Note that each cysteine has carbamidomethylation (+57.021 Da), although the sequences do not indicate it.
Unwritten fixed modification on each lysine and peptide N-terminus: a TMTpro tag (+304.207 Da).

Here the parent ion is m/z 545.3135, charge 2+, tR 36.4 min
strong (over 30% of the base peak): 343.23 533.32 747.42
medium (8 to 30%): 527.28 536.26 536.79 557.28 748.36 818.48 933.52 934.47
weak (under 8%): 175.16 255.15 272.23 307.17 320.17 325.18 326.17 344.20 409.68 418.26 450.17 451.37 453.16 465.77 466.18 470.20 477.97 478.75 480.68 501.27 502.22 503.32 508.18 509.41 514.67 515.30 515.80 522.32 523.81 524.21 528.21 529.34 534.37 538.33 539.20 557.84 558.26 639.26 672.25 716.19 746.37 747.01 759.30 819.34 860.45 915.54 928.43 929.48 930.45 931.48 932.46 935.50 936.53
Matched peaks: 747.42 [b4] | 343.23 [y3] | 533.32 [b2] | 557.28 [y5] | 536.26 [p-H2O++] | 748.36 [b4 iso1] | 818.48 [b5] | 175.16 [y1] | 534.37 [b2 iso1] | 418.26 [b1] | 255.15 [y2-NH3] | 672.25 [y6] | 325.18 [y3-H2O] | 515.30 [b2-H2O] | 272.23 [y2] | 915.54 [b6] | 819.34 [b5 iso1]
Matches:
* LDVDAPR (confidence 98%)
Mods: only the fixed ones
Elemental formula: C41[13C]7H81N11[15N]2O15
Calculated mass: 1088.6151 Da
Error: -2.4 ppm
Matched intensity: 66%
Backbone bonds with an ion: 5 of 6
Species: Homo sapiens
Observed mass: 1088.612 Da
Residues the ladder does not order: V3-D4

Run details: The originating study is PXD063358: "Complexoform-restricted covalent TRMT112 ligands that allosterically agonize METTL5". The sample was prepared from Homo sapiens. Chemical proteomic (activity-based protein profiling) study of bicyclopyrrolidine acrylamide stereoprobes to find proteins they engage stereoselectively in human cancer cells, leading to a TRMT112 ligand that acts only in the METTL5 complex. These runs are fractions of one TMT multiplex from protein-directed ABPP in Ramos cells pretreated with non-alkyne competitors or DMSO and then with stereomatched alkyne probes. Experimental condition: strain: Ramos; material: cells; extract: streptavidin enrichment of probe-labelled proteins (protein-directed ABPP); method: TMT multiplex, MS3, Orbitrap; multiplexed conditions: DMSO or competitors FWG-1A, FWG-1B, FWG-2A, FWG-2B (50 µM, 3 h) followed by alkyne probes FWG-3A, FWG-3B, FWG-4A, FWG-4B (10 µM, 1 h); fraction: 04. Protease used: trypsin. Ions fragmented via CID. MS2 resolution: low (0.5 m/z tolerance).